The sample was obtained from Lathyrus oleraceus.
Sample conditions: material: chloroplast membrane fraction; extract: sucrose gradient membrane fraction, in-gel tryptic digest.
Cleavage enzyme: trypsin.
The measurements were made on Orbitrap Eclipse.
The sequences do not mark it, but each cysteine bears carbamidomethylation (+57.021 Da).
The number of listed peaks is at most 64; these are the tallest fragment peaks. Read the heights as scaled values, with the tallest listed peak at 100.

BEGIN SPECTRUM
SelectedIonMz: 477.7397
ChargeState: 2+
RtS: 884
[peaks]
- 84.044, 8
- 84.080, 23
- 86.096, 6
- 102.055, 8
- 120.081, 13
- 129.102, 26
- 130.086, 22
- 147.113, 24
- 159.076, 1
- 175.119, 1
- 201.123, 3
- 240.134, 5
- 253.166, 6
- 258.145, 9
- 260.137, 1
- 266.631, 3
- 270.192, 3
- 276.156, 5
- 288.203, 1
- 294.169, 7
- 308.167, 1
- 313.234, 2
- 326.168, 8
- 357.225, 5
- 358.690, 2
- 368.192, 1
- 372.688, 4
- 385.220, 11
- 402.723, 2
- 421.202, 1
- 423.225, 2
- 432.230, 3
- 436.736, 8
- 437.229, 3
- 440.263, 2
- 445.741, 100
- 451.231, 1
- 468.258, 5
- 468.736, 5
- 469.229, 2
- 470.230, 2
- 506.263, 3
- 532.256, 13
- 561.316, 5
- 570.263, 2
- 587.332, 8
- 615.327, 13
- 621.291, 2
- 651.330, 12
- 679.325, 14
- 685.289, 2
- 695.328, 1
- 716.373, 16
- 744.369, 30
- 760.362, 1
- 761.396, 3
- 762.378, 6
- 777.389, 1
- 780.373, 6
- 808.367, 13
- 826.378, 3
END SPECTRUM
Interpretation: IRDM(+15.99)FEK
Assignment confidence: confident
Modifications: oxidation on M4
Chemical formula: C41H67N11O13S
Calculated mass: 953.4641 Da
Bonds covered: 6 of 6
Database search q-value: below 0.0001
Measured neutral mass: 953.465 Da
Order not shown by the fragments: none
Ion assignments:
immonium E-H2O	84.044
immonium K-NH3	84.080
immonium L/I	86.096
immonium E	102.055
immonium F	120.081
y1-H2O	129.102
y1-NH3	130.086
y1	147.113
b2-NH3	253.166
y2-H2O	258.145
b4^2	266.631
b2	270.192
y2	276.156
a3	357.225
b3-NH3	368.192
b3	385.220
y6^2	421.202
y3	423.225
precursor-CH4SO^2	445.741
b4-CH4SO	468.258
precursor-H2O^2	468.736
precursor-NH3^2	469.229
y4-CH4SO	506.263
b4	532.256
y4	570.263
b5-CH4SO	615.327
y5-CH4SO	621.291
a5	651.330
b5	679.325
y5	685.289
b6-CH4SO	744.369
y6-CH4SO	777.389
a6	780.373
b6	808.367